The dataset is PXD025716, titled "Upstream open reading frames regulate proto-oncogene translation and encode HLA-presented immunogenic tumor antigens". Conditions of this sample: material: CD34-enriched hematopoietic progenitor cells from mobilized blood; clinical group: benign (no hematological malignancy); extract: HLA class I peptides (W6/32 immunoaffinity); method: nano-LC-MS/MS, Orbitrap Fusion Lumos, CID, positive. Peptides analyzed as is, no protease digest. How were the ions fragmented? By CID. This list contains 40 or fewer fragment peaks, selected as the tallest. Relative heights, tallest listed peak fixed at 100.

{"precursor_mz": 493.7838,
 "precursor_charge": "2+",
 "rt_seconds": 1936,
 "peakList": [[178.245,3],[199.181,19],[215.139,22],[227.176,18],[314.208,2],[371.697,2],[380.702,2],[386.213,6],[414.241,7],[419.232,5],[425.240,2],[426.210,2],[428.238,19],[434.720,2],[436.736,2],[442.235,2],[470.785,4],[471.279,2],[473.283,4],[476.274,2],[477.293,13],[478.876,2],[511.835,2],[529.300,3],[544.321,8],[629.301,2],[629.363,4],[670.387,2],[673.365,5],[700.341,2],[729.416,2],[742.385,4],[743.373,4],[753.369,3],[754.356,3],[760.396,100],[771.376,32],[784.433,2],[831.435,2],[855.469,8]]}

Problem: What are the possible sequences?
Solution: IISEARNAL
Chance of being right: 0.99

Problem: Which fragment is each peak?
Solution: 199.181: a2, 227.176: b2, 314.208: b3, 371.697: y7-H2O(2+), 380.702: y7(2+), 419.232: b8-H2O(2+), 425.240: b4-H2O, 428.238: b8(2+), 473.283: y4, 544.321: y5, 670.387: b6, 673.365: y6, 742.385: y7-H2O, 743.373: y7-NH3, 760.396: y7, 784.433: b7, 855.469: b8

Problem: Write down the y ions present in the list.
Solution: y4, y5, y6 and y7.